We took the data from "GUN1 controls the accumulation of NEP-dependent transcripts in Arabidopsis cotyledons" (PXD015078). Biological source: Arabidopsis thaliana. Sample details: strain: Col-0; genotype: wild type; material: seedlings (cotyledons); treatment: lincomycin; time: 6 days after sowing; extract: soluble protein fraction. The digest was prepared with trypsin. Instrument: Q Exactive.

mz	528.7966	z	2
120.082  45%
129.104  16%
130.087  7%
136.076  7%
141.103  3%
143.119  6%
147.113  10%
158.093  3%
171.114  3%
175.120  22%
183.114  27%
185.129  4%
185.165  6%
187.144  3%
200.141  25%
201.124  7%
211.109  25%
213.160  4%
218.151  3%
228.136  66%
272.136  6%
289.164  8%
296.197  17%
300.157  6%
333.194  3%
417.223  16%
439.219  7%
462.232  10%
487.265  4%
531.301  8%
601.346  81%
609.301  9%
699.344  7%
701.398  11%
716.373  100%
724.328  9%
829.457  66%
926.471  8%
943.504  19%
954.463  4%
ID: LNIDALQNR
Confidence in the match: 0.99
Calculated monoisotopic mass: 1055.5724 Da
Precursor error: +5.9 ppm
Explained intensity: 68%
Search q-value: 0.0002
Residues the ladder does not order: A5-L6
Ion assignments: 158.093 (y1-17), 175.120 (y1), 185.129 (internal-AL), 200.141 (a2), 211.109 (b2-17), 228.136 (b2), 272.136 (y2-17), 289.164 (y2), 300.157 (internal-IDA), 417.223 (y3), 439.219 (b4-17), 601.346 (y5), 699.344 (y6-17), 716.373 (y6), 829.457 (y7), 926.471 (y8-17), 943.504 (y8)